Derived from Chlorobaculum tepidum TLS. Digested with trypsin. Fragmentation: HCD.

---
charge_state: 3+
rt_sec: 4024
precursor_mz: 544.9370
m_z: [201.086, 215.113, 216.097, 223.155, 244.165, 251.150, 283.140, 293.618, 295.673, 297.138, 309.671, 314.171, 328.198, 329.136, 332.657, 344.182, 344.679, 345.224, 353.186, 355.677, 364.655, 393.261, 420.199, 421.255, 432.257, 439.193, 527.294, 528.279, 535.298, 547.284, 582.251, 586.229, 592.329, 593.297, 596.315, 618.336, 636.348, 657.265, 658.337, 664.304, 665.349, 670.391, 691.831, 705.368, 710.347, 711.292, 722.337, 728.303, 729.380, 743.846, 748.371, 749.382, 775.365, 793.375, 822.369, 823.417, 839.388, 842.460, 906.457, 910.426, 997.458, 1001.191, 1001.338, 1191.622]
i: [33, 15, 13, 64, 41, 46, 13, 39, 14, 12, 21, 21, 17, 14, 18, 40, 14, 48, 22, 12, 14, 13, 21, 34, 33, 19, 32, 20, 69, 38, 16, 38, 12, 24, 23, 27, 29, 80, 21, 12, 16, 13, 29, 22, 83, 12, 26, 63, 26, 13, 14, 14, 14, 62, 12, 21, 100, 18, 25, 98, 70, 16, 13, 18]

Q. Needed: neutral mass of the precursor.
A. Subtract 1.00728 from the m/z and multiply the result by 3: 1631.789 Da.

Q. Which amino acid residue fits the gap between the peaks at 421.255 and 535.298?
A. Peak-to-peak difference 114.043; matches asparagine (N), residue mass 114.043.

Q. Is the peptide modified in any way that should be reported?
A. None to report.

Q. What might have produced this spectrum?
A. HLGLNTSAEYDREK (confidence 99%)

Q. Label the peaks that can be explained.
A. y6 at 839.388, y7 at 910.426, y5 at 710.347, y8 at 997.458, b5 at 535.298, a2 at 223.155, b2 at 251.150, y4 at 547.284, b4 at 421.255, y3 at 432.257, internal-AE at 201.086, b6 at 636.348, y12^2 at 691.831, b6-H2O at 618.336, b7-H2O^2 at 353.186, b7-H2O at 705.368, b6-H2O^2 at 309.671, y6^2 at 420.199, y13^2 at 748.371, a4 at 393.261, internal-NT at 216.097, b13^2 at 743.846, y6-NH3 at 822.369, y5^2 at 355.677

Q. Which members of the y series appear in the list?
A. y3, y4, y5, y6, y7, y8, y12 and y13.

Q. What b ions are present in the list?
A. b2, b4, b5, b6 and b13.